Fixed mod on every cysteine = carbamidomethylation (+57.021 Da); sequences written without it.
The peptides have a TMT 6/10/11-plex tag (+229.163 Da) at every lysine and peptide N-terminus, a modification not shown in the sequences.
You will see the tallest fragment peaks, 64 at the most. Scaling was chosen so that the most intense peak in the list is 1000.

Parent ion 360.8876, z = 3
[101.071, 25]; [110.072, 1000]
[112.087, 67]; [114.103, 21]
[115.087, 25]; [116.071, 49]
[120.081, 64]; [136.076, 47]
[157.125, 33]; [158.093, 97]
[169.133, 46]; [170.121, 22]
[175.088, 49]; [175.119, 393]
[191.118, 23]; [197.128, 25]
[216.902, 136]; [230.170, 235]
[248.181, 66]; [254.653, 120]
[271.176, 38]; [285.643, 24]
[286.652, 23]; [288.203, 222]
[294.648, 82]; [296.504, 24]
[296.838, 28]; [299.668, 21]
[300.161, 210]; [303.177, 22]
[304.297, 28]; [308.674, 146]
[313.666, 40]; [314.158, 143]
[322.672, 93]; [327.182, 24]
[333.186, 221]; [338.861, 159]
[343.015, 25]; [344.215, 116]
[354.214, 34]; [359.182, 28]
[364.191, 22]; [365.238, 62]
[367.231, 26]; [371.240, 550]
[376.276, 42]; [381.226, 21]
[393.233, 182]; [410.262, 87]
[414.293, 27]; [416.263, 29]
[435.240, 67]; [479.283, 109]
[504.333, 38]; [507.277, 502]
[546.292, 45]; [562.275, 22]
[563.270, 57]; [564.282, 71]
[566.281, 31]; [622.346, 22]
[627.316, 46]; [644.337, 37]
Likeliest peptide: HAQVIAGR
Assignment confidence: strong, 85%
Runners-up: nothing close
Formula: C44[13C]4H82N15[15N]O12
Theoretical neutral mass: 1079.6403 Da
Mass error: +0.7 ppm
Matched intensity: 30%
Cleavages seen: 4 of 7
Species: Rattus norvegicus
Measured neutral mass: 1079.641 Da
Order not fixed by the main ion series: A2-V4, A6-G7
Peaks accounted for:
mz,ion
101.071,imm(Q)
110.072,imm(H)
112.087,imm(R-NH3)
158.093,y1-NH3
175.119,y1
230.170,tag ion
303.177,y3
367.231,b1
381.226,b5-NH3^2
416.263,y4

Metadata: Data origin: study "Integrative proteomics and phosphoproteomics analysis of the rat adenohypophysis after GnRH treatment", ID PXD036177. In terms of species, the sample is from Rattus norvegicus. Enzyme: trypsin. Spectra from Q Exactive HF, fragmentation method HCD.